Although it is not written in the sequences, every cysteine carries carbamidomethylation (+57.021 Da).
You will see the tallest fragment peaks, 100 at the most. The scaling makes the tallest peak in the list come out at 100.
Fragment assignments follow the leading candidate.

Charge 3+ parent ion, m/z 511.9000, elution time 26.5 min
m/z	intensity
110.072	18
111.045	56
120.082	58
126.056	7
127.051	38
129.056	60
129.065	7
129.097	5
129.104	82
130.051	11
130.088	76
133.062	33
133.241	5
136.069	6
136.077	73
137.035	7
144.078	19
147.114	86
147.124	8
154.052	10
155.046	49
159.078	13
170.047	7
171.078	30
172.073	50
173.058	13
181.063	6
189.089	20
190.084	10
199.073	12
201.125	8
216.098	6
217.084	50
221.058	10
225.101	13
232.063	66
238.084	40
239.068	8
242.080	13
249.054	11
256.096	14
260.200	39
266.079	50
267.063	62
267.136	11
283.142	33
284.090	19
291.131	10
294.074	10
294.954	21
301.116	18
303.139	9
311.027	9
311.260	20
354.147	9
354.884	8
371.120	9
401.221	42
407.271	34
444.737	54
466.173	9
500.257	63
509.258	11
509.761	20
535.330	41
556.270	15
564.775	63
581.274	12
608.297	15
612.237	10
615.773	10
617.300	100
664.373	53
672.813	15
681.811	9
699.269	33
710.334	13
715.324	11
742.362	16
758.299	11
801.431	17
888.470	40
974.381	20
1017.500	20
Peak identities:
147.114 → y1 +K
260.200 → y2 +L
407.271 → y3 +F
535.330 → y4 +Q
664.373 → y5 +E
801.431 → y6 +H
401.221 → y6²⁺
888.470 → y7 +S
444.737 → y7²⁺
1017.500 → y8 +E
509.258 → y8²⁺
617.300 → y10²⁺ +SE
681.811 → y11²⁺ +E
710.334 → y12²⁺ +G
172.073 → b2 +NG
301.116 → b3 +E
129.104 → y1-H2O
130.088 → y1-NH3
500.257 → y8-H2O²⁺
564.775 → y9-H2O²⁺
608.297 → y10-H2O²⁺
672.813 → y11-H2O²⁺
155.046 → b2-NH3
284.090 → b3-NH3
371.120 → b4-NH3
144.078 → a2
189.089 → int ES-CO
199.073 → int ES-H2O
217.084 → int ES
225.101 → int SH
354.147 → int ESH
110.072 → imm. H
120.082 → imm. F
Interpretation: NGESEESHEQFLK
Match confidence: fairly high
Molecular formula: C64H96N18O26
Error: +2.5 ppm
Bond coverage: 11 of 12
From protein: Hepatocyte growth factor-regulated tyrosine kinase substrate (HGS, O14964)
Protein positions: 398-410
Species: Homo sapiens
Neutral mass: 1532.678 Da

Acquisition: organism=Homo sapiens. For these spectra the fragmentation method was HCD.